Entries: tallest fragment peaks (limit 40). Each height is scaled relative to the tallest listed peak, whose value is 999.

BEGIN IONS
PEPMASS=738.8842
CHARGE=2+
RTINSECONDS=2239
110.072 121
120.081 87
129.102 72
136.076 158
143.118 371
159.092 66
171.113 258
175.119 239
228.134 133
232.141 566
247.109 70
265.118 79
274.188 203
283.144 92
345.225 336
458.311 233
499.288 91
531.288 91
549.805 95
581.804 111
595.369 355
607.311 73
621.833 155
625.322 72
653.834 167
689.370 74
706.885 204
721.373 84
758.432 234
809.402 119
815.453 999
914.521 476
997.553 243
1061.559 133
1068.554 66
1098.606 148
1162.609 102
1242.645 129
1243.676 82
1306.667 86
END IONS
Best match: GLGSTM[+15.9949]VGYHLIGR, 0.99
Calculated monoisotopic mass: 1475.7555 Da | Precursor error: -1.1 ppm | Bond coverage: 12 of 13 | Species: Frankia alni | Residues whose order the peaks leave open: G1-L2
Peak identities: 110.07 [imm(H)]; 136.08 [imm(Y)]; 143.12 [a2]; 171.11 [b2]; 175.12 [y1]; 228.13 [b3]; 232.14 [y2]; 247.11 [int. M[+15.9949]V]; 345.23 [y3]; 458.31 [y4]; 531.29 [y9++]; 549.81 [y10-CH4SO++]; 581.80 [y10++]; 595.37 [y5]; 621.83 [y12-CH4SO++]; 625.32 [y11++]; 653.83 [y12++]; 706.89 [parent-CH4SO++]; 758.43 [y6]; 815.45 [y7]; 914.52 [y8]; 997.55 [y9-CH4SO]; 1061.56 [y9]; 1068.55 [b11-CH4SO]; 1098.61 [y10-CH4SO]; 1162.61 [y10]; 1306.67 [y12]

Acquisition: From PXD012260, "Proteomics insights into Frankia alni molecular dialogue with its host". The specimen is from Frankia alni ACN14a. Experimental condition: strain: ACN14a. The proteins were cleaved with trypsin. Note that the instrument was Q Exactive.